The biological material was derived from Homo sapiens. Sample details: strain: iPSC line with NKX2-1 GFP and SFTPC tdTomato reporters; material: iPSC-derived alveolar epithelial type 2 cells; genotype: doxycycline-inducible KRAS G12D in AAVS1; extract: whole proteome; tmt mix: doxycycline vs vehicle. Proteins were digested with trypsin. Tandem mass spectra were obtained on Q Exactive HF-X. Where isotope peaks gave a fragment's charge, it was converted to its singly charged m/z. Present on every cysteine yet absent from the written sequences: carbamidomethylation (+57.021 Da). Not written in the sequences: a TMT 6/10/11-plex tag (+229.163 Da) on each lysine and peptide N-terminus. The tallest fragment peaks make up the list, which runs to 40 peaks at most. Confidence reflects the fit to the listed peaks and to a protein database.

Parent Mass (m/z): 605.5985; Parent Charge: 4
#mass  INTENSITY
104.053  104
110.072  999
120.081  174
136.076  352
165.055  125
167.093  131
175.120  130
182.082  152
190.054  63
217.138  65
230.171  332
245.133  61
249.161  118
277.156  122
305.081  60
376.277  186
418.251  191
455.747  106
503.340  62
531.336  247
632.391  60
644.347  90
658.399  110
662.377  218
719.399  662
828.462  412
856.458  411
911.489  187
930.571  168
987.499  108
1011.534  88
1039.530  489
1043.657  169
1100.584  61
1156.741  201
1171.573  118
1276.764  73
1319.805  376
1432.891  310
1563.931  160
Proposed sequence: STLMGHMLYLLGNINKR
Confidence in the match: confident, 99%
Precursor mass error: +0.2 ppm
Cleavages seen: 11 of 16
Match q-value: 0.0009
Peak annotations:
175.120 → y1
930.571 → y6
1043.657 → y7
1156.741 → y8
1319.805 → y9
1432.891 → y10
1563.931 → y11
418.251 → b2
531.336 → b3
662.377 → b4
719.399 → b5
856.458 → b6
987.499 → b7
1100.584 → b8
503.340 → a3
828.462 → a6
217.138 → LM-28 internal
245.133 → LM internal
249.161 → LY-28 internal
277.156 → LY internal
104.053 → Imm-M
110.072 → Imm-H
136.076 → Imm-Y
230.171 → whole tag